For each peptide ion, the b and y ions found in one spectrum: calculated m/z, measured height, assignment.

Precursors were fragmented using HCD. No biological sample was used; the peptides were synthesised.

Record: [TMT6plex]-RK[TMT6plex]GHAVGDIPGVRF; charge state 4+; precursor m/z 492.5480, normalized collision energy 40
[
166.09;4 y1
288.17;14 y5(2+)
313.21;7 b4(3+)
322.19;2 y2
336.89;8 b5(3+)
369.91;4 b6(3+)
372.27;1 b2(2+)
388.92;4 b7(3+)
400.78;2 b3(2+)
421.26;5 y3
427.26;100 b8(3+)
464.95;1 b9(3+)
469.31;6 b4(2+)
478.28;29 y4
497.30;2 b10(3+)
504.83;7 b5(2+)
554.36;3 b6(2+)
575.33;61 y5
582.87;6 b7(2+)
640.39;72 b8(2+)
688.41;8 y6
696.93;1 b9(2+)
860.46;3 y8
]

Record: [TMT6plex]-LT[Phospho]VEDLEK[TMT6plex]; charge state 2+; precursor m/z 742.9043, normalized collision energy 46
[
343.25;90 b1
376.28;100 y1
505.32;36 y2
618.40;47 y3
733.43;15 y4
862.47;11 y5
961.54;5 y6
]

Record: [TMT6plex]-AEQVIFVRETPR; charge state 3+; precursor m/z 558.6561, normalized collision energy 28
[
175.12;39 y1
272.17;25 y2
301.21;16 b1
373.22;43 y3
379.22;7 y6(2+)
430.25;24 b2
502.26;22 y4
509.30;8 y8(2+)
558.31;72 b3
586.85;29 b8(2+)
622.86;23 y10(2+)
651.37;38 b9(2+)
657.38;100 b4
687.38;14 y11(2+)
701.90;32 b10(2+)
770.46;30 b5
]

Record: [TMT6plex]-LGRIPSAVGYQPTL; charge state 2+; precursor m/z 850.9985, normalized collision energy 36
[
132.10;1 y1
233.15;37 y2
330.20;65 y3
343.25;6 b1
400.28;2 b2
458.26;2 y4
462.80;7 b7(2+)
512.33;10 b8(2+)
540.84;32 b9(2+)
556.38;11 b3
622.37;45 b10(2+)
669.46;6 b4
686.40;100 b11(2+)
734.93;7 b12(2+)
785.45;9 b13(2+)
853.55;2 b6
924.58;6 b7
1023.65;8 b8
1032.54;1 y10
1080.67;16 b9
1243.74;20 b10
1358.74;4 y13
1371.79;27 b11
]

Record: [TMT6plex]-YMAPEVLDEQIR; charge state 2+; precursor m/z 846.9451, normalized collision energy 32
[
175.12;38 y1
288.20;5 y2
393.23;63 b1
416.26;20 y3
524.27;73 b2
545.30;100 y4
595.31;91 b3
660.33;9 y5
692.36;2 b4
773.42;11 y6
821.41;31 b5
872.48;17 y7
920.47;30 b6
1001.53;5 y8
1033.56;15 b7
1098.58;97 y9
1148.59;53 b8
1169.62;46 y10
1277.63;15 b9
1300.66;56 y11
1405.69;11 b10
1518.77;11 b11
]

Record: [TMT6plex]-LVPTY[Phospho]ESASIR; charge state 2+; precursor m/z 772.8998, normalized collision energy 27
[
175.12;16 y1
288.20;4 y2
343.25;42 b1
375.24;8 y3
442.32;100 b2
446.27;3 y4
533.30;9 y5
552.24;3 y9(2+)
601.78;2 y10(2+)
640.42;1 b4
1012.50;4 b6
1099.53;1 b7
1103.48;59 y9
1202.55;16 y10
1257.60;1 b9
1370.68;3 b10
]